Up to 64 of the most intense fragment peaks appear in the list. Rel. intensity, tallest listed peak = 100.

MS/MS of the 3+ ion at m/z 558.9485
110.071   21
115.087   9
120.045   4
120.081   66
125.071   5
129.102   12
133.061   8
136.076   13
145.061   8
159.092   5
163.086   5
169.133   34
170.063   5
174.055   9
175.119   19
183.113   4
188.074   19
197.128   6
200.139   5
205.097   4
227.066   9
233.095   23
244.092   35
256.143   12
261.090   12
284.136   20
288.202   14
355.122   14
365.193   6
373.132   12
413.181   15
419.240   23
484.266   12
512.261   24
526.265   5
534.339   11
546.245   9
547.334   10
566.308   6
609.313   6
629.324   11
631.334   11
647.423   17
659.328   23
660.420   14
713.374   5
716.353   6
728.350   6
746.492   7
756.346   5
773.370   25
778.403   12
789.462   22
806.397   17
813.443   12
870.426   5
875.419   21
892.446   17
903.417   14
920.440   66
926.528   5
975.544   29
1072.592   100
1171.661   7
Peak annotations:
m/z 175.119: y1
m/z 419.240: y3
m/z 547.334: y4
m/z 660.420: y5
m/z 789.462: y6
m/z 975.544: y7
m/z 1072.592: y8
m/z 1171.661: y9
m/z 261.090: b2
m/z 233.095: a2
m/z 355.122: EDQ-H2O internal
m/z 373.132: EDQ internal
m/z 413.181: PWE internal
m/z 526.265: PWEL internal
m/z 120.081: imm F
m/z 159.092: imm W
Call: MEDQVPWELKPFR [99%]
PTMs: none
Chemical formula: C77H115N19O21S
Calculated monoisotopic mass: 1673.8236 Da
Intensity explained: 38%
Bond coverage: 9 of 12
Order not fixed by the main ion series: M1-E2, D3-Q4, P11-F12

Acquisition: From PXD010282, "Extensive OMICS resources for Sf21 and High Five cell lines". Organisms in this study: Spodoptera frugiperda and Trichoplusia ni. The sample: strain: Sf21; material: cells; extract: tryptic peptides, high pH reversed-phase prefractionated; method: MaxQuant Andromeda peak list, HCD FTMS. Protein digestion was performed with trypsin. These are deconvoluted peaks, so an ion of higher charge, the precursor included, can appear at its 1+ m/z.